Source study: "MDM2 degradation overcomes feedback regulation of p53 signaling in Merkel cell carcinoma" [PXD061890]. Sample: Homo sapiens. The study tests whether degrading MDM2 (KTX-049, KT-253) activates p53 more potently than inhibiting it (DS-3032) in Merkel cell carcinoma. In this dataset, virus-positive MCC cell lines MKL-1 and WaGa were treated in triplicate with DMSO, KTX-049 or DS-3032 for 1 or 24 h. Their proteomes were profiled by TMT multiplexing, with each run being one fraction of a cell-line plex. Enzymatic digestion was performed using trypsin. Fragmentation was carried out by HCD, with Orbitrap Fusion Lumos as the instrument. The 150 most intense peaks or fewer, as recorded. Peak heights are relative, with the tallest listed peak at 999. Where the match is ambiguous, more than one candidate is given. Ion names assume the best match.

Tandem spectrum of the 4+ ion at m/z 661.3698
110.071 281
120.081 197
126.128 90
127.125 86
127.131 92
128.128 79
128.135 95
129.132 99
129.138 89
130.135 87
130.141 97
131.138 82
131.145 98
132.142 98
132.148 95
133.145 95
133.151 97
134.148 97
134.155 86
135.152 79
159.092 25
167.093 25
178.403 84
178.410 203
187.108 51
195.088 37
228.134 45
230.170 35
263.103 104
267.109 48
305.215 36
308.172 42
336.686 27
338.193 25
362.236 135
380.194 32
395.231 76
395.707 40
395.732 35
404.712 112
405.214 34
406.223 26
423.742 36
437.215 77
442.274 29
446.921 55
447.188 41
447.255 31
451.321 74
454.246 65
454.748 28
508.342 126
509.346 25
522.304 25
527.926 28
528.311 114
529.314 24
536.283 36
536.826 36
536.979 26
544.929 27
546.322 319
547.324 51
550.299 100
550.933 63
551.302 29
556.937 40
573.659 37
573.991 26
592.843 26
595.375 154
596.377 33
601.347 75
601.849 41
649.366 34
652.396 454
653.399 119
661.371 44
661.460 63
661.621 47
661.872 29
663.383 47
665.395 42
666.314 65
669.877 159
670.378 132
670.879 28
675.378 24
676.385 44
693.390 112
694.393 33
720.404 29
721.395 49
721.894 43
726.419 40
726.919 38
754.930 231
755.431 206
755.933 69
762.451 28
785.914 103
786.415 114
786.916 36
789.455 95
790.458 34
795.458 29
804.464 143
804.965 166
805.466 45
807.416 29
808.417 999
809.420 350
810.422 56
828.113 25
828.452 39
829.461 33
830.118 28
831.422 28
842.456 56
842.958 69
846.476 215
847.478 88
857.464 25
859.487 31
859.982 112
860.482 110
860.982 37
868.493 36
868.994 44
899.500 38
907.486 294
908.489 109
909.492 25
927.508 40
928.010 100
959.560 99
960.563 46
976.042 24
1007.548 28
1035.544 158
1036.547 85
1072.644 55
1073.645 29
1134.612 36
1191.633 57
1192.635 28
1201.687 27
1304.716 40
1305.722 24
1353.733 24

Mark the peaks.
b5 at 808.417; y4 at 652.396; b5+i at 809.420; b3 at 546.322; b6 at 907.486; imm(H) at 110.071; y12^2 at 754.930; y6 at 846.476; y12^2+i at 755.431; imm(F) at 120.081; y13^2+i at 804.965; y10^2 at 669.877; b7 at 1035.544; y3 at 595.375; y13^2 at 804.464; b1 at 362.236; y10^2+i at 670.378; y2 at 508.342; y4+i at 653.399; b3-18 at 528.311; b12^2+i at 786.415; b4 at 693.390; y14-17^2 at 859.982; y14-17^2+i at 860.482; b6+i at 908.489; FD internal at 263.103; b12^2 at 785.914; y7 at 959.560; reporter at 129.132; reporter at 132.142; reporter at 131.145; reporter at 133.151; reporter at 130.141; reporter at 134.148; reporter at 133.145; reporter at 128.135; reporter at 132.148; y5 at 789.455; reporter at 127.131; reporter at 126.128; reporter at 129.138; y6+i at 847.478; reporter at 130.135; reporter at 127.125; reporter at 134.155; b7+i at 1036.547; reporter at 131.138; reporter at 128.128; reporter at 135.152; GLHE internal at 437.215; y5^2 at 395.231; y9^2 at 601.347; y1 at 451.321; y12^2+2i at 755.933; b13^2+i at 842.958; b9 at 1191.633; b5+2i at 810.422; b13^2 at 842.456; y8 at 1072.644; y10^3 at 446.921; b3+i at 547.324; b11^2 at 721.395; HE internal at 267.109; p^4+i at 661.621; y7+i at 960.563; VQ internal at 228.134; y13^2+2i at 805.466; p^4 at 661.371; y14^2+i at 868.994; b11^2+i at 721.894; GLH internal at 308.172; a4 at 665.395; PSFD internal at 447.188; y9^2+i at 601.849; y11^2 at 726.419; b10 at 1304.716; b15^2 at 927.508; y11^2+i at 726.919; y14-17^2+2i at 860.982; GH internal at 195.088; y8^2 at 536.826; tag ion at 305.215; y14^2 at 868.493; b8 at 1134.612; y6^2 at 423.742; b12^2+2i at 786.916; y5^2+i at 395.732; y5+i at 790.458; b4+i at 694.393; y3+i at 596.377; LHE internal at 380.194; y10^3+i at 447.255; y14-18^2 at 859.487; p^4+2i at 661.872; y8+i at 1073.645; y13-18^2 at 795.458; y10^2+2i at 670.879; b9+i at 1192.635; a7 at 1007.548; y9 at 1201.687; GH-28 internal at 167.093; b6+2i at 909.492; y2+i at 509.346; b4-18 at 675.378; b3-18+i at 529.314; b10+i at 1305.722

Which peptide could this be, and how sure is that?
[TMTpro]-GPSFDVQVGLHELLGHGSGK[TMTpro] [99%]

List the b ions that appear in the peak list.
b1, b3, b4, b5, b6, b7, b8, b9, b10, b11, b12, b13 and b15.

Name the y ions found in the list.
y1, y2, y3, y4, y5, y6, y7, y8, y9, y10, y11, y12, y13 and y14.

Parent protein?
Dipeptidyl peptidase 3 (DPP3, Q9NY33), residues 440 to 459.